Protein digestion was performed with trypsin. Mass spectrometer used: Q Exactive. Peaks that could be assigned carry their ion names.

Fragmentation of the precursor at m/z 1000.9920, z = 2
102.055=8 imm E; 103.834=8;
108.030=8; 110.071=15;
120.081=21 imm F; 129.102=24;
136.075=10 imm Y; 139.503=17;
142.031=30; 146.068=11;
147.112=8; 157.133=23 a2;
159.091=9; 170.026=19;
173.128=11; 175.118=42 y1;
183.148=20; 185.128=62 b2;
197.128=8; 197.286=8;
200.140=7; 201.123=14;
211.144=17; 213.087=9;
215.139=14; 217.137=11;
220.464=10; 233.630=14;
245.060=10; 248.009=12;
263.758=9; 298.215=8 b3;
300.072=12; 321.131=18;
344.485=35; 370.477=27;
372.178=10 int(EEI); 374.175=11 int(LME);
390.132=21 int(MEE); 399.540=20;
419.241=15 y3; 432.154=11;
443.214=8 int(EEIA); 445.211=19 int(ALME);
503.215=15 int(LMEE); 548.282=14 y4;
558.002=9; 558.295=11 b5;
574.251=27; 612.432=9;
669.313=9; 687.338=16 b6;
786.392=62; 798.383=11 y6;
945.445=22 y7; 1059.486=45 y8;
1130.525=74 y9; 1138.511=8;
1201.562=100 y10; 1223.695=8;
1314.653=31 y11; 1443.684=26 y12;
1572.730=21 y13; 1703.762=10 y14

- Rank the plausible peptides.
  IALMEEIAANFSYEMIR
Match probability: 99%

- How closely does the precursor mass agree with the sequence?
  Calculated m/z: 1000.9946; error: -2.6 ppm.

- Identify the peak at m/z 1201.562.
  m/z 1201.562: y10, the last 10 residues (AANFSYEMIR), charge 1+.

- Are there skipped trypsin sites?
  Missed sites: 0.

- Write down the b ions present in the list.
  b2, b3, b5 and b6.